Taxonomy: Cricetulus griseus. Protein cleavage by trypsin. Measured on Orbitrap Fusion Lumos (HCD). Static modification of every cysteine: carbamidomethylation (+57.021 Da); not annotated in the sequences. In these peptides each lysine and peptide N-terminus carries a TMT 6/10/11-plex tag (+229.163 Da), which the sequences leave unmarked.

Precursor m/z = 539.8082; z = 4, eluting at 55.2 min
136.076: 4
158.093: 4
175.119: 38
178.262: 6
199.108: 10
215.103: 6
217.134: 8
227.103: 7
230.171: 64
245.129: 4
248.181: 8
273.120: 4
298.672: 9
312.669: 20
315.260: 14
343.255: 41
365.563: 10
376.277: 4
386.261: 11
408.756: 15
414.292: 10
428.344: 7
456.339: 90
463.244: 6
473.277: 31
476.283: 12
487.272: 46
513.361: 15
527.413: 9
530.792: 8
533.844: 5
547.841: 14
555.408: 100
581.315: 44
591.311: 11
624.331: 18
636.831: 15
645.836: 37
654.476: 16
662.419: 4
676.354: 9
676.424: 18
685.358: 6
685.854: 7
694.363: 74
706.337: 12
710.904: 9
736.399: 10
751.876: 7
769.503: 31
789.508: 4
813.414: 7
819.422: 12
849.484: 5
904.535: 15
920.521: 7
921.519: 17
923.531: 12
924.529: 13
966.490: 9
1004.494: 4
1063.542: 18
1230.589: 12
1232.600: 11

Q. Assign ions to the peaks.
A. 175.119 = y1 | 408.756 = y4^2 | 473.277 = y5^2 | 530.792 = y6^2 | 581.315 = y7^2 | 645.836 = y8^2 | 694.363 = y9^2 | 463.244 = y9^3 | 751.876 = y10^2 | 343.255 = b1 | 456.339 = b2 | 555.408 = b3 | 654.476 = b4 | 769.503 = b5 | 158.093 = y1-NH3 | 662.419 = y3-NH3 | 636.831 = y8-H2O^2 | 685.358 = y9-H2O^2 | 685.854 = y9-NH3^2 | 315.260 = a1 | 428.344 = a2 | 527.413 = a3 | 199.108 = int PE-CO | 215.103 = int VD | 227.103 = int PE | 230.171 = tag ion

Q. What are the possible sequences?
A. LLVVDPETDEHFKR (prob. 99%)

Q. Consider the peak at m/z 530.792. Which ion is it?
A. The signal at m/z 530.792 is annotated y6^2: the last 6 residues (DEHFKR), charge 2+.